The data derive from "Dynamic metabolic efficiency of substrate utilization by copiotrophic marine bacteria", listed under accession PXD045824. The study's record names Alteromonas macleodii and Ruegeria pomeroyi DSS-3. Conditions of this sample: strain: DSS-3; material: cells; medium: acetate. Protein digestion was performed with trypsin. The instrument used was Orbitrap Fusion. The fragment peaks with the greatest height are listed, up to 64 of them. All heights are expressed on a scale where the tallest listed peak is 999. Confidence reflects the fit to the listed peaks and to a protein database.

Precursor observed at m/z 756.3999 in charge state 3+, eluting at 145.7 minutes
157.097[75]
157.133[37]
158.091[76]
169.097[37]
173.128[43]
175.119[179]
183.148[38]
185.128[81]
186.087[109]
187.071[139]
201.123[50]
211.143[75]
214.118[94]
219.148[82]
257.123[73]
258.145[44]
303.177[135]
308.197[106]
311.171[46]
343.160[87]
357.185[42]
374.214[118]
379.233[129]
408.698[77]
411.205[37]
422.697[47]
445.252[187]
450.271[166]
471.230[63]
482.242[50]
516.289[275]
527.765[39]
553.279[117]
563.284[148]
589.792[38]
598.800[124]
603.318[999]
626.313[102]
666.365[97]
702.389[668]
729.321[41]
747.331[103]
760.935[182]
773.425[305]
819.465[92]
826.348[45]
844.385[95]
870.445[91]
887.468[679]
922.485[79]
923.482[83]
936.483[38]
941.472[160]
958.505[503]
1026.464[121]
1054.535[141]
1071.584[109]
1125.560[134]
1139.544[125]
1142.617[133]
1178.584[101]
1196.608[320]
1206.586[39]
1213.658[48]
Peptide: GVGETSICPPLAAIANAVSAAAGAR (prob. 0.99)
Modified residues: none
Theoretical neutral mass: 2266.1740 Da
Matched intensity: 81%
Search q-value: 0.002
Protein match: Xanthine dehydrogenase family protein, large subunit (SPOA0414, Q5LKG7)
Position in protein: 710-734
Species: Ruegeria pomeroyi
Residues whose order the peaks leave open: G1-V2, T5-C8, P10-L11, G23-A24
Fragment ions:
m/z 157.097: b2
m/z 157.133: int. LA-CO
m/z 158.091: y1-NH3
m/z 173.128: int. SI-CO
m/z 175.119: y1
m/z 183.148: int. PL-CO
m/z 185.128: int. LA
m/z 186.087: int. AN
m/z 187.071: int. GE
m/z 201.123: int. SI
m/z 211.143: int. PL
m/z 214.118: b3
m/z 257.123: int. ANA
m/z 258.145: int. AVS
m/z 303.177: y3
m/z 308.197: int. PPL
m/z 343.160: b4
m/z 357.185: y4-NH3
m/z 374.214: y4
m/z 379.233: int. PPLA
m/z 411.205: int. ICPP
m/z 445.252: y5
m/z 450.271: int. PPLAA
m/z 516.289: y6
m/z 603.318: y7
m/z 626.313: b7-H2O
m/z 702.389: y8
m/z 729.321: b8-H2O
m/z 747.331: b8
m/z 760.935: y17++
m/z 773.425: y9
m/z 844.385: b9
m/z 870.445: y10-NH3
m/z 887.468: y10
m/z 941.472: y11-NH3
m/z 958.505: y11
m/z 1071.584: y12
m/z 1125.560: b12
m/z 1142.617: y13
m/z 1178.584: b13-H2O
m/z 1196.608: b13
m/z 1213.658: y14